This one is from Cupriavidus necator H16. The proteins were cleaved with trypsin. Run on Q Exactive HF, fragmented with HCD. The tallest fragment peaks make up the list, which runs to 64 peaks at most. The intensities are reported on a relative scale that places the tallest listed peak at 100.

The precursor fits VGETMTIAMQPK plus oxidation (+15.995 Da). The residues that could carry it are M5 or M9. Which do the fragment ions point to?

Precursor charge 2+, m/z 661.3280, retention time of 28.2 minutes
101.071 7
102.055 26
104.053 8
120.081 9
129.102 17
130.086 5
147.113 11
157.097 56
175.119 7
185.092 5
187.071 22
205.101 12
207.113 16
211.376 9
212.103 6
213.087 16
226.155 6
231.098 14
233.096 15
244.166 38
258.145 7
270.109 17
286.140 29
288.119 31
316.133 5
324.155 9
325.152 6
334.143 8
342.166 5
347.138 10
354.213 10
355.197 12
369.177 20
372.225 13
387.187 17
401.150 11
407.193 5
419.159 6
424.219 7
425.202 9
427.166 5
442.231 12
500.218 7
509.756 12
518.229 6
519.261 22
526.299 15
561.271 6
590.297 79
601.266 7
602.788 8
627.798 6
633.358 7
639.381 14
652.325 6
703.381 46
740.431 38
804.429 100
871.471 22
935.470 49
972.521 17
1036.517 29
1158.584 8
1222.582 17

Judged by y5 at 590.297, y6 at 703.381 and y7 at 804.429, the fit is to M9 and not to M5. The residue carrying it is M9: VGETMTIAM(+15.99)QPK.

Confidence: 0.99
Labelled peaks:
y7 804.43
y5 590.30
b2 157.10
y8 935.47
y6 703.38
y2 244.17
y7-CH4SO 740.43
GET internal 288.12
y9 1036.52
b3 286.14
imm E 102.06
y4 519.26
y8-CH4SO 871.47
GE internal 187.07
b4-H2O 369.18
a2 129.10
y11 1222.58
y9-CH4SO 972.52
b4 387.19
GET-H2O internal 270.11
ET-H2O internal 213.09
TM internal 233.10
y5-CH4SO 526.30
ET internal 231.10
y6-CH4SO 639.38
y3 372.23
y9-H2O++ 509.76
TM-CO internal 205.10
y3-NH3 355.20
y1 147.11
AM(+15.99)Q internal 347.14
y3-H2O 354.21
y11-H2O++ 602.79
imm M 104.05
y11-CH4SO 1158.58
TMT internal 334.14
imm Q 101.07
b6-H2O 601.27
a3 258.15
b5-H2O 500.22
y2-H2O 226.16
GETM internal 419.16
p-H2O++ 652.33
b5 518.23
y1-NH3 130.09
TMT-H2O internal 316.13